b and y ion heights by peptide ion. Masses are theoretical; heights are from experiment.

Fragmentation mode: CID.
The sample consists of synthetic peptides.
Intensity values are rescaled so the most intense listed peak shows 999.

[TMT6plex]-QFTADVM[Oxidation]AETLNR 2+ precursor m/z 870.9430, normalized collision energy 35
358.229 <250>[b1] 503.294 <250>[y4]
505.297 <125>[b2] 606.345 <125>[b3]
792.409 <999>[b5] 891.477 <125>[b6]
949.477 <375>[y8] 1238.592 <125>[b9]

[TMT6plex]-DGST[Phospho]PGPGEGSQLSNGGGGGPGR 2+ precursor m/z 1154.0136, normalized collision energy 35
345.197 <100>[b1] 402.219 <30>[b2]
443.236 <20>[y5] 489.251 <30>[b3]
500.258 <10>[y6] 557.279 <20>[y7]
572.279 <999>[y13 2+] 614.300 <400>[y8]
665.311 <10>[y15 2+] 670.265 <70>[b4]
728.343 <30>[y9] 742.348 <10>[y17 2+]
767.317 <30>[b5] 815.375 <70>[y10]
819.385 <30>[y19 2+] 824.339 <60>[b6]
921.392 <10>[b7] 928.460 <60>[y11]
978.413 <20>[b8] 981.919 <20>[y22 2+]
1056.518 <130>[y12] 1107.456 <130>[b9]
1143.550 <10>[y13] 1200.572 <160>[y14]
1329.614 <30>[y15] 1379.568 <20>[b12]
1483.688 <100>[y17] 1492.652 <30>[b13]
1540.710 <10>[y18] 1579.684 <10>[b14]
1637.763 <879>[y19] 1693.727 <10>[b15]
1864.791 <40>[b18] 1962.830 <80>[y22]
1978.834 <10>[b20]

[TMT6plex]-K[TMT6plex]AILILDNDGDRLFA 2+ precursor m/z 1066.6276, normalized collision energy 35
506.309 <320>[y4] 587.428 <250>[b1]
613.418 <60>[b7 2+] 621.336 <20>[y5]
658.465 <180>[b2] 670.439 <10>[b8 2+]
678.357 <869>[y6] 727.953 <60>[b9 2+]
756.464 <10>[b10 2+] 771.549 <250>[b3]
793.384 <40>[y7] 813.977 <50>[b11 2+]
884.633 <310>[b4] 892.028 <210>[b12 2+]
907.427 <879>[y8] 948.570 <50>[b13 2+]
997.717 <290>[b5] 1022.454 <400>[y9]
1110.802 <150>[b6] 1135.538 <120>[y10]
1225.828 <999>[b7] 1248.622 <100>[y11]
1339.871 <50>[b8] 1361.706 <120>[y12]
1454.898 <639>[b9] 1474.790 <70>[y13]
1545.827 <130>[y14] 1626.947 <210>[b11]

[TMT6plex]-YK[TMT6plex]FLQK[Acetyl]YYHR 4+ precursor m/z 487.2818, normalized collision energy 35
156.593 <20>[y2 2+] 175.119 <120>[y1]
238.124 <70>[y3 2+] 312.178 <290>[y2]
312.828 <40>[y6 3+] 319.656 <120>[y4 2+]
375.749 <180>[b2 2+] 404.709 <240>[y5 2+]
436.941 <999>[b6 3+] 449.284 <779>[b3 2+]
468.738 <20>[y6 2+] 475.241 <799>[y3]
505.826 <669>[b4 2+] 525.280 <20>[y7 2+]
569.855 <859>[b5 2+] 591.336 <80>[b9 3+]
598.814 <60>[y8 2+] 638.305 <909>[y4]
654.908 <789>[b6 2+] 736.439 <410>[b7 2+]
808.410 <300>[y5] 817.971 <150>[b8 2+]
936.469 <30>[y6]

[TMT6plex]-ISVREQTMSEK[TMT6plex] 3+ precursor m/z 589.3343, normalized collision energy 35
188.642 <57>[y1 2+] 343.254 <400>[b1]
376.276 <828>[y1] 407.753 <171>[b5 2+]
412.723 <57>[y5 2+] 430.286 <143>[b2]
471.782 <114>[b6 2+] 476.752 <29>[y6 2+]
505.318 <485>[y2] 522.306 <171>[b7 2+]
529.355 <285>[b3] 541.273 <29>[y7 2+]
592.350 <143>[y3] 619.324 <57>[y8 2+]
631.342 <143>[b9 2+] 668.858 <342>[y9 2+]
685.456 <29>[b4] 695.864 <599>[b10 2+]
712.374 <999>[y10 2+] 723.391 <542>[y4]
814.498 <57>[b5] 824.439 <314>[y5]
952.497 <86>[y6] 1081.540 <86>[y7]
1174.645 <29>[b8] 1390.720 <29>[b10]

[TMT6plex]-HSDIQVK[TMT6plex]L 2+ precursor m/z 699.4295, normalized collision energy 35
367.229 <160>[b1] 454.261 <70>[b2]
455.253 <10>[b6 2+] 489.360 <260>[y2]
569.288 <999>[b3] 588.428 <140>[y3]
633.882 <629>[b7 2+] 682.372 <140>[b4]
716.487 <170>[y4] 810.431 <150>[b5]
829.571 <909>[y5] 909.499 <170>[b6]
944.598 <130>[y6] 1031.630 <420>[y7]

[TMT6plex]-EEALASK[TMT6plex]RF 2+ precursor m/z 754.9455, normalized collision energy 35
322.187 <20>[y2] 359.213 <120>[b1]
475.803 <20>[y6 2+] 488.255 <230>[b2]
511.321 <160>[y7 2+] 559.292 <140>[b3]
575.843 <290>[y8 2+] 594.355 <60>[b7 2+]
672.377 <999>[b4] 679.445 <50>[y3]
743.414 <50>[b5] 766.477 <80>[y4]
830.446 <30>[b6] 837.514 <120>[y5]
950.598 <90>[y6] 1021.636 <210>[y7]
1150.678 <120>[y8] 1187.704 <30>[b7]

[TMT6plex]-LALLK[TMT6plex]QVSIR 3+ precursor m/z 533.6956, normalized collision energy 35
175.119 <170>[y1] 188.121 <20>[y3 2+]
288.203 <30>[y2] 343.254 <160>[b1]
375.235 <70>[y3] 414.291 <150>[b2]
474.303 <40>[y4] 480.314 <60>[y6 2+]
499.362 <490>[b5 2+] 527.375 <200>[b3]
563.392 <709>[b6 2+] 593.398 <170>[y8 2+]
602.362 <80>[y5] 612.926 <400>[b7 2+]
628.916 <669>[y9 2+] 640.460 <80>[b4]
656.442 <999>[b8 2+] 712.984 <280>[b9 2+]
959.620 <20>[y6] 1072.704 <20>[y7]

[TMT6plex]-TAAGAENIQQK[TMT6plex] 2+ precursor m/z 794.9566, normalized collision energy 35
331.218 <305>[b1] 376.276 <416>[y1]
402.255 <555>[b2] 473.292 <985>[b3]
504.334 <375>[y2] 530.314 <278>[b4]
594.333 <55>[y9 2+] 601.351 <333>[b5]
629.851 <69>[y10 2+] 632.393 <611>[y3]
730.393 <680>[b6] 745.477 <416>[y4]
844.436 <416>[b7] 859.520 <513>[y5]
957.520 <416>[b8] 988.562 <416>[y6]
1059.600 <222>[y7] 1085.579 <402>[b9]
1116.621 <999>[y8] 1187.658 <500>[y9]
1213.637 <319>[b10] 1258.695 <430>[y10]

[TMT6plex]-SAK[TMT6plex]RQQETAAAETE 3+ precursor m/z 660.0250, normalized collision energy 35
249.108 <60>[y2] 451.303 <20>[b4 2+]
579.361 <20>[b6 2+] 617.289 <30>[y11 2+]
643.883 <60>[b7 2+] 694.407 <40>[b8 2+]
729.925 <150>[b9 2+] 765.444 <380>[b10 2+]
800.962 <440>[b11 2+] 865.484 <999>[b12 2+]
916.007 <160>[b13 2+]